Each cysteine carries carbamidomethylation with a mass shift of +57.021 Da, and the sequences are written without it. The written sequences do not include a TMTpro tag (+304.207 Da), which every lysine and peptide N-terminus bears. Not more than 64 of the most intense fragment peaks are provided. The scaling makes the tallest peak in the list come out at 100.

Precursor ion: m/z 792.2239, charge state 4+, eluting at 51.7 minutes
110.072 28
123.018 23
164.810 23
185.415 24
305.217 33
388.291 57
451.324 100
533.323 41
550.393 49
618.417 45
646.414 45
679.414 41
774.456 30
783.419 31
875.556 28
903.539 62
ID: EVLQQLETQKSPEELAALVK
Chance of being right: 0.90
PTMs: only the fixed ones; Molecular formula: C123[13C]21H244N28[15N]6O43; Mass error: +5.9 ppm; Matched intensity: 57%; Backbone bonds with an ion: 5 of 19; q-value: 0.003; Protein: Geranylgeranyl transferase type-2 subunit alpha (Rabggta, Q9JHK4); Species: Mus musculus; Order taken from the database: E1-V2, Q4-K10, S11-L18
Ion assignments: y1 at 451.324, y2 at 550.393, b2 at 533.323, b3 at 646.414, b10++ at 903.539, a3 at 618.417, whole tag at 305.217

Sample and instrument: Origin (species): Mus musculus. Sample conditions: material: medial prefrontal cortex. Proteins were proteolysed with trypsin. Measurements were performed with Orbitrap Fusion Lumos as the instrument.